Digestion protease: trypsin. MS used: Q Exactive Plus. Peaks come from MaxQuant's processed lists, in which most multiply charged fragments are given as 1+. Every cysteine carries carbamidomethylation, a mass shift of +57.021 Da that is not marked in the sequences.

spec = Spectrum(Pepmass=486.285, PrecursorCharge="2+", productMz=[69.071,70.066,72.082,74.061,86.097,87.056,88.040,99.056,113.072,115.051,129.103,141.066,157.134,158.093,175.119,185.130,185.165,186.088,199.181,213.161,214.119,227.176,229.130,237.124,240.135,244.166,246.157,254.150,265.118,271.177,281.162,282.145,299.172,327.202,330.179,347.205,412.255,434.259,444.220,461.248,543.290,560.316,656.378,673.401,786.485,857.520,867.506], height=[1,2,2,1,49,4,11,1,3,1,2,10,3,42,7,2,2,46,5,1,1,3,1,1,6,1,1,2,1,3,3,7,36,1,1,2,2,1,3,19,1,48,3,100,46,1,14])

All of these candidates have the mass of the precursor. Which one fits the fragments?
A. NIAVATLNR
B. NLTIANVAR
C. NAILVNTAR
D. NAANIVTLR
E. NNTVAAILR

Candidate C: NAILVNTAR. The number of matched b and y ions is 4 for A, 3 for B, 11 for C, 4 for D and 2 for E.

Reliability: near certain
Marked peaks: 72.082 (Imm-V); 74.061 (Imm-T); 86.097 (Imm-L/I); 87.056 (a1); 157.134 (int. AI-28); 158.093 (a2); 175.119 (y1); 185.130 (int. AI); 185.165 (int. LV-28); 186.088 (b2); 199.181 (int. IL-28); 213.161 (int. LV); 214.119 (int. VN); 227.176 (int. IL); 229.130 (y2-17); 246.157 (y2); 271.177 (a3); 281.162 (b3-18); 282.145 (b3-17); 299.172 (b3); 327.202 (int. LVN); 330.179 (y3-17); 347.205 (y3); 412.255 (b4); 444.220 (y4-17); 461.248 (y4); 543.290 (y5-17); 560.316 (y5); 656.378 (y6-17); 673.401 (y6); 786.485 (y7); 857.520 (y8)